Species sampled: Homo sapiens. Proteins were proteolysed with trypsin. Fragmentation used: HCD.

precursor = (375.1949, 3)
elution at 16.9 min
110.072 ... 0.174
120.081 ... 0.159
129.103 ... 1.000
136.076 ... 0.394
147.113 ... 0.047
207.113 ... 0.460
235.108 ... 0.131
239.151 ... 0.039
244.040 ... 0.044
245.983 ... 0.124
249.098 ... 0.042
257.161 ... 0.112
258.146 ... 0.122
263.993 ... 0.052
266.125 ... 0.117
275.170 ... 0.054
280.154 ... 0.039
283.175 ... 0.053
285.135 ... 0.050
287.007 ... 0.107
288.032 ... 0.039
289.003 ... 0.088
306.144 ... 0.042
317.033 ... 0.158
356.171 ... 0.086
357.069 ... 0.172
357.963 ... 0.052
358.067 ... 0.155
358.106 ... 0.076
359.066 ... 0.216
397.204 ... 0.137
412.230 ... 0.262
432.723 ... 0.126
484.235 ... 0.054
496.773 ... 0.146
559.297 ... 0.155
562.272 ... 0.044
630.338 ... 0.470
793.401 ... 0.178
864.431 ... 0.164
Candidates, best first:
#1 MKAYAFHQK	99%
Calculated monoisotopic mass: 1122.5644 Da
Error: -1.4 ppm
Matched intensity: 76%
Source protein: SH2 domain-containing protein 4A (SH2D4A, Q9H788)
Location: 191-199
Precursor neutral mass: 1122.563 Da
Labelled peaks: 110.072 = imm(H); 120.081 = imm(F); 129.103 = y1-H2O; 136.076 = imm(Y); 147.113 = y1; 207.113 = internal-AY-CO; 235.108 = internal-AY; 257.161 = y2-H2O; 258.146 = y2-NH3; 266.125 = internal-HQ; 275.170 = y2; 280.154 = y4^2; 285.135 = internal-FH; 306.144 = internal-AYA; 356.171 = internal-AFH; 397.204 = y6^2; 412.230 = y3; 432.723 = y7^2; 484.235 = internal-AFHQ; 496.773 = y8^2; 559.297 = y4; 630.338 = y5; 793.401 = y6; 864.431 = y7